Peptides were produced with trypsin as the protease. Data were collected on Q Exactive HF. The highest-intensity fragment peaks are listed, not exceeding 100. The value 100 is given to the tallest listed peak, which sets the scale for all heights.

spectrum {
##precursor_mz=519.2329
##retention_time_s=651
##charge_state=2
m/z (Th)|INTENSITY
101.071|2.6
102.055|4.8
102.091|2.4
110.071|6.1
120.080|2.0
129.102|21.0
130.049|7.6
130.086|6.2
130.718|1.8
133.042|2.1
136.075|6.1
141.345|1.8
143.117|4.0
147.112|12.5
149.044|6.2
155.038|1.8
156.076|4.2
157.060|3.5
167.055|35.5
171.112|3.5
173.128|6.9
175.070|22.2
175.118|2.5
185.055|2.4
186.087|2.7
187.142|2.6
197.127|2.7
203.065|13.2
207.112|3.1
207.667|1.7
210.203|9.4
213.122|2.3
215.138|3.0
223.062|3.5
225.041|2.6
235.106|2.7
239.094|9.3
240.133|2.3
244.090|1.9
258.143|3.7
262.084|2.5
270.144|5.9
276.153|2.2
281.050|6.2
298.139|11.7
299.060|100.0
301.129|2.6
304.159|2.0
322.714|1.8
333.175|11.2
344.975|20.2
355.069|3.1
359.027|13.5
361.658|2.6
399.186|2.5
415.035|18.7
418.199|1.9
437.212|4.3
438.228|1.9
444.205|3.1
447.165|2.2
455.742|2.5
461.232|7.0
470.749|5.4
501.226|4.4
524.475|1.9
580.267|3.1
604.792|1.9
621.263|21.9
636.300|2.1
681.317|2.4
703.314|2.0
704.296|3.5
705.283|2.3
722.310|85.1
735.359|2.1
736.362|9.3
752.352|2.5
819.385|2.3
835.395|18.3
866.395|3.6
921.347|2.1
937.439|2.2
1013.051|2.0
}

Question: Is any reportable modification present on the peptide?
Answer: Yes, record carbamidomethylation on C5.

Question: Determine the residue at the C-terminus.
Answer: K, that is, lysine.

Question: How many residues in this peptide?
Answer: 9 residues long.

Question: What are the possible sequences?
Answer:
1) DSITC(+57.02)QGEK (confidence 99%)

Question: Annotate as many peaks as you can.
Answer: 147.112 -> y1; 276.153 -> y2; 333.175 -> y3; 461.232 -> y4; 621.263 -> y5; 722.310 -> y6; 361.658 -> y6²⁺; 835.395 -> y7; 418.199 -> y7²⁺; 203.065 -> b2; 705.283 -> b6; 129.102 -> y1-H2O; 130.086 -> y1-NH3; 258.143 -> y2-H2O; 444.205 -> y4-NH3; 704.296 -> y6-H2O; 185.055 -> b2-H2O; 298.139 -> b3-H2O; 399.186 -> b4-H2O; 175.070 -> a2; 447.165 -> internal-TC(+57.02)QG; 101.071 -> imm(Q); 102.055 -> imm(E); 133.042 -> imm(C(cam))